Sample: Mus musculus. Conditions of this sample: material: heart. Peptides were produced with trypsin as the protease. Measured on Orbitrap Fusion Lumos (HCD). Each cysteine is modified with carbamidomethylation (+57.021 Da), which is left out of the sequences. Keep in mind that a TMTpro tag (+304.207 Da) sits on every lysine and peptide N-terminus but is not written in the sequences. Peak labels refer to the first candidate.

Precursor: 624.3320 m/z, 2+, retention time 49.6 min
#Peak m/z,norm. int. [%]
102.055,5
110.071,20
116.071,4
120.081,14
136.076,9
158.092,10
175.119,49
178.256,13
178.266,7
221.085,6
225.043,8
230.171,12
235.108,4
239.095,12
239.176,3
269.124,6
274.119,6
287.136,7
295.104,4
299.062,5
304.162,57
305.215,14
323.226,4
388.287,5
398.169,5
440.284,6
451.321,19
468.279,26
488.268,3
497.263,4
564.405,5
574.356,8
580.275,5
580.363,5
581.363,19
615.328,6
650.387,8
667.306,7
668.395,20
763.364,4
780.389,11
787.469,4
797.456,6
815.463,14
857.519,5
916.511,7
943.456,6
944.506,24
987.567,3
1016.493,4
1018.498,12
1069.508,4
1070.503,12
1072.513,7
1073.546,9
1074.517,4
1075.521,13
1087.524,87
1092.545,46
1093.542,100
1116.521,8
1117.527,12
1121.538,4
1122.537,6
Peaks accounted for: {"y1": 175.119, "y2": 304.162, "y4": 580.275, "y5": 667.306, "y6": 780.389, "b1": 468.279, "b2": 581.363, "b3": 668.395, "b4": 815.463, "b5": 944.506, "b6": 1073.546, "y1-NH3": 158.092, "y2-NH3": 287.136, "y6-NH3": 763.364, "b3-H2O": 650.387, "b4-H2O": 797.456, "a1": 440.284, "a4": 787.469, "a5": 916.511, "parent-H2O 2+": 615.328, "immonium E": 102.055, "immonium F": 120.081, "immonium Y": 136.076, "cleaved tag": 305.215}
Potential peptides:
#1 YISFEER, high
PTMs: only the fixed ones | Molecular formula: C51[13C]7H87N11[15N]2O17 | Calculated mass: 1246.6518 Da | Error: -1.9 ppm | Cleavages seen: 6 of 6 | Precursor neutral mass: 1246.649 Da | Residues the ladder does not order: none